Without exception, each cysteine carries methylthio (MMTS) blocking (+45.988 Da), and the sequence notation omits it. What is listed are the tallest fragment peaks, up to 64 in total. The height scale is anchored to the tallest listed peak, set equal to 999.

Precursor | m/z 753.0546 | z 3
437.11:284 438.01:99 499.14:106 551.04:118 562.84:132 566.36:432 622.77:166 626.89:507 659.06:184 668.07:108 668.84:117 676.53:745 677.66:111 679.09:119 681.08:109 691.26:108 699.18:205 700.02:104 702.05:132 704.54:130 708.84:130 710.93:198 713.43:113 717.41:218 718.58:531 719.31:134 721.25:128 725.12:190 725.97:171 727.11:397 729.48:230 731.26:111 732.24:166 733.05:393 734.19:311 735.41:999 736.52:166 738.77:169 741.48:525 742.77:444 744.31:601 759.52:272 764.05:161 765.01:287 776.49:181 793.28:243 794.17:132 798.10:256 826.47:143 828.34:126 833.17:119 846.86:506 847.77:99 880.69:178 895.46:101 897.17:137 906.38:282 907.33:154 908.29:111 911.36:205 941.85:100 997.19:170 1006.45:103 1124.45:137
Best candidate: VAAQVDGGAQVQQVLNIECLR (prob. 90%)
Mods: only the fixed ones
Elemental formula: C94H161N29O31S2
Monoisotopic mass: 2256.1355 Da
Precursor mass error: +2.9 ppm
Intensity explained: 29%
Bond coverage: 8 of 20
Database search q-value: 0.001
Protein match: AP-2 complex subunit alpha-1 (AP2A1, O95782)
Residues: 812-832
Organism: Homo sapiens
Residues whose order the peaks leave open: V1-Q10, V11-Q12, C19-R21
Peak labels:
437.11 284 y3
438.01 99 y3 13C
499.14 106 unassigned
551.04 118 unassigned
562.84 132 b12 2+
566.36 432 y4
622.77 166 unassigned
626.89 507 b13 2+
659.06 184 unassigned
668.07 108 unassigned
668.84 117 unassigned
676.53 745 b14 2+
677.66 111 unassigned
679.09 119 y5
681.08 109 y11 2+
691.26 108 unassigned
699.18 205 unassigned
700.02 104 unassigned
702.05 132 unassigned
704.54 130 unassigned
708.84 130 unassigned
710.93 198 unassigned
713.43 113 unassigned
717.41 218 unassigned
718.58 531 unassigned
719.31 134 unassigned
721.25 128 unassigned
725.12 190 unassigned
725.97 171 unassigned
727.11 397 unassigned
729.48 230 unassigned
731.26 111 unassigned
732.24 166 unassigned
733.05 393 b15 2+
734.19 311 unassigned
735.41 999 unassigned
736.52 166 unassigned
738.77 169 unassigned
741.48 525 unassigned
742.77 444 unassigned
744.31 601 unassigned
759.52 272 unassigned
764.05 161 unassigned
765.01 287 unassigned
776.49 181 unassigned
793.28 243 y6
794.17 132 y6 13C
798.10 256 unassigned
826.47 143 unassigned
828.34 126 unassigned
833.17 119 unassigned
846.86 506 b17 2+
847.77 99 unassigned
880.69 178 unassigned
895.46 101 unassigned
897.17 137 unassigned
906.38 282 y7
907.33 154 y7 13C
908.29 111 unassigned
911.36 205 unassigned
941.85 100 unassigned
997.19 170 unassigned
1006.45 103 unassigned
1124.45 137 b12

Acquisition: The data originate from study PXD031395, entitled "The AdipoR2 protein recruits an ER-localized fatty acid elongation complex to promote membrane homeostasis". Species in the dataset: Caenorhabditis elegans and Homo sapiens. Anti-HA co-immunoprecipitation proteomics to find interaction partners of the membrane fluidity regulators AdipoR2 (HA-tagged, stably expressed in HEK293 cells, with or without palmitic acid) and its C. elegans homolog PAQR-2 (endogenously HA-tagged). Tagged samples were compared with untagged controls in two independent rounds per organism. Conditions of this sample: material: whole worms; extract: anti-HA immunoprecipitate; method: Orbitrap Fusion, CID ion trap. The digestion used trypsin. MS/MS fragmentation: CID. Fragment m/z values are accurate only to about 0.5.